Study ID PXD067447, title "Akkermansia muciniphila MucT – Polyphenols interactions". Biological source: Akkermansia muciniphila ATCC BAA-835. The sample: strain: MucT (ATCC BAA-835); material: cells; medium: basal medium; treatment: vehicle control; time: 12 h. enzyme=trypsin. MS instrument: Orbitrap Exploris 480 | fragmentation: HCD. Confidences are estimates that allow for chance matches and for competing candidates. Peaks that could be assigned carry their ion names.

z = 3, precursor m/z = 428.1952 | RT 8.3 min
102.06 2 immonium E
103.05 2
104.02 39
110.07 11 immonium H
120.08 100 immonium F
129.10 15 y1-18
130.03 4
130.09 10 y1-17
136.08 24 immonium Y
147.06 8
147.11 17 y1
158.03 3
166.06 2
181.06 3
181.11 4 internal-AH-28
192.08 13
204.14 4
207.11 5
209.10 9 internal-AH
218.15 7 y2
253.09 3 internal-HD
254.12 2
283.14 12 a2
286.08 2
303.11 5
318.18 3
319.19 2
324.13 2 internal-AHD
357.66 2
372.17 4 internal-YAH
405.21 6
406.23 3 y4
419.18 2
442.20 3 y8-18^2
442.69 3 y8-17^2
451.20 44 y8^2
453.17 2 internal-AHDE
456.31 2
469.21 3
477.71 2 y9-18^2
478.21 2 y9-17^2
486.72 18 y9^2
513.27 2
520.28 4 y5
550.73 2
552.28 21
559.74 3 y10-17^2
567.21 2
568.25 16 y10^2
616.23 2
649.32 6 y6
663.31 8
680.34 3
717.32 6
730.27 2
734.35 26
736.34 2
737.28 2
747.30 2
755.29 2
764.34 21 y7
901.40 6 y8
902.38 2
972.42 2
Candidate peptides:
1) FYAHDENSTAK (secure)
Formula: C56H79N15O20 | Calculated monoisotopic mass: 1281.5626 Da | Matched intensity: 64% | Bonds covered: 9 of 10 | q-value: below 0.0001 | Protein match: Small ribosomal subunit protein uS17 (rpsQ, B2UMT0) | Residues: 53-63 | Organism: Akkermansia muciniphila | Measured neutral mass: 1281.564 Da